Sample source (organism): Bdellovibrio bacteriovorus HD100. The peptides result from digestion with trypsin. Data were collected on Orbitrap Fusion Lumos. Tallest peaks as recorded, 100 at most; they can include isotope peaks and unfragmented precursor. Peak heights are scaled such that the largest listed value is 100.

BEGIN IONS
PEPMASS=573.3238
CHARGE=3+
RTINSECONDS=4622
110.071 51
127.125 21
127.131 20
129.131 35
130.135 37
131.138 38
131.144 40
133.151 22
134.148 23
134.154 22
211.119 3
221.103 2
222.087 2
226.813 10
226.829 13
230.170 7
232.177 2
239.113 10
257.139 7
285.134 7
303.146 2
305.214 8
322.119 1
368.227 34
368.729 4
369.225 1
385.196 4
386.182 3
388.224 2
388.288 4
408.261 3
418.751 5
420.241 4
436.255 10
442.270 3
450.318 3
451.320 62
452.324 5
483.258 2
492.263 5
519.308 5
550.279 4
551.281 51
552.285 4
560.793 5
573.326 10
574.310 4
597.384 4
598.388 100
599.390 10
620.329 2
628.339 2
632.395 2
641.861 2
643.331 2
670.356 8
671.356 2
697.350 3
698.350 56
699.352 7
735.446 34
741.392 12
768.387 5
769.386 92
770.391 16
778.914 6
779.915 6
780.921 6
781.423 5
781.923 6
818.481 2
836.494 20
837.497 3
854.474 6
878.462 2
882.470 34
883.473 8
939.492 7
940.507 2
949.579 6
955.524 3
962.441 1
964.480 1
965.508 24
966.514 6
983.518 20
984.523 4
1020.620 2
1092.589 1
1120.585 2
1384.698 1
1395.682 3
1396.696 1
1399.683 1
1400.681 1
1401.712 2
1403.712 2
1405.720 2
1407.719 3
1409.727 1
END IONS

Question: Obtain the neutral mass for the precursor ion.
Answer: The neutral mass is 1716.950 Da, from (m/z − 1.00728) × 3.

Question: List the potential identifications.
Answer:
1. [TMTpro]-MDFALTHFK[TMTpro] [99%]

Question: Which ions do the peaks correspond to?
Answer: H immonium 110.07, reporter ion 127.13, reporter ion 127.13, reporter ion 129.13, reporter ion 130.14, reporter ion 131.14, reporter ion 131.14, reporter ion 133.15, reporter ion 134.15, reporter ion 134.15, internal TH-CO 211.12, internal TH-H2O 221.10, internal TH 239.11, internal HF-CO 257.14, internal HF 285.13, tag ion 305.21, y3²⁺ 368.23, y3²⁺ isotope 368.73, internal THF 386.18, a1 408.26, y4²⁺ 418.75, b1 436.26, y1 451.32, y1 isotope 452.32, b2 551.28, b2 isotope 552.29, b7²⁺ 560.79, precursor³⁺ 573.33, y2 598.39, y2 isotope 599.39, y8²⁺ 641.86, a3 670.36, a3 isotope 671.36, b3 698.35, b3 isotope 699.35, y3 735.45, a4 741.39, b4 769.39, b4 isotope 770.39, y4-H2O 818.48, y4 836.49, y4 isotope 837.50, a5 854.47, b5 882.47, b5 isotope 883.47, y5 949.58, a6 955.52, b6-H2O 965.51, b6-H2O isotope 966.51, b6 983.52, b6 isotope 984.52, y6 1020.62, a7 1092.59, b7 1120.59

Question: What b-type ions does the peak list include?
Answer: b1, b2, b3, b4, b5, b6 and b7.

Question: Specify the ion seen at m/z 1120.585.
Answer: The signal at m/z 1120.585 is annotated b7: the first 7 residues (MDFALTH), charge 1+.

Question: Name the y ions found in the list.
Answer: y1, y2, y3, y4, y5, y6 and y8.

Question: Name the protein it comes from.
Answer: UDP-N-acetylmuramoyl-L-alanyl-D-glutamate--2,6-diaminopimelate ligase (murE, Q6MIF4), residues 276 to 284.